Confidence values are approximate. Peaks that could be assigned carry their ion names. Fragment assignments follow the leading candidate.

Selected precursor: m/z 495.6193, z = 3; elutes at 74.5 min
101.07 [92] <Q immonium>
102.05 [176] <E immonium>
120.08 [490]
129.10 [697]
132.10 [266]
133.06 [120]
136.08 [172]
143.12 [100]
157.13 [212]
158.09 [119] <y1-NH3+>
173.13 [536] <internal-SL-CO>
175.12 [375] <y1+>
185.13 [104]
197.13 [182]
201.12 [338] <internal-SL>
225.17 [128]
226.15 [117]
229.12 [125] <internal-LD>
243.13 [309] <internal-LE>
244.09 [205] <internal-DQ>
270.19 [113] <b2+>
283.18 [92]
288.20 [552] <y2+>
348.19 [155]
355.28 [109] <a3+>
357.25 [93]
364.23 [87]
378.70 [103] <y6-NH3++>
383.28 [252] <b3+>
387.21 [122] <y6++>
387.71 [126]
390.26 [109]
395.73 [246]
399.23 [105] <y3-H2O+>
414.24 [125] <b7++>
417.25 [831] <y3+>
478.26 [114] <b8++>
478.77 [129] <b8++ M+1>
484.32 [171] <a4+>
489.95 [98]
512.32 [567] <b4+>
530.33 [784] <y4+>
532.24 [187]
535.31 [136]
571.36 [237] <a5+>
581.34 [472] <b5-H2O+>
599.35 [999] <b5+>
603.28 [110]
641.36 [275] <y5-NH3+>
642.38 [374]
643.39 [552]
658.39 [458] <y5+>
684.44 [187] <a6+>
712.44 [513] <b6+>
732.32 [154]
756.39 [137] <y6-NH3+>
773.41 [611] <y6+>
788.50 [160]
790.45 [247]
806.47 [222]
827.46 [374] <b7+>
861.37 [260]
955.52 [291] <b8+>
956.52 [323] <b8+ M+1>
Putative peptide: RLLESLDQLELR [near certain]
Chemical formula: C64H113N19O21; Calculated mass: 1483.8358 Da; Precursor error: +0.2 ppm; Cleavages seen: 10 of 11; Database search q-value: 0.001; Protein: BAG family molecular chaperone regulator 2 (BAG2, O95816); Protein positions: 27-38; Taxon: Homo sapiens; Order taken from the database: R1-L2

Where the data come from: Sample species: Homo sapiens. Sample conditions: run type: fraction series; strain: SK-N-MC expressing HLA-A*02:01; material: cells; health: Ewing sarcoma; treatment: interferon gamma; dose: 100 IU/mL; time: 24 h; extract: HLA class I peptides (bb7.2 immunoprecipitation); fraction: 7. Data were acquired on peptides that had not been treated with a protease. Fragmentation by HCD; spectra measured on Orbitrap Fusion.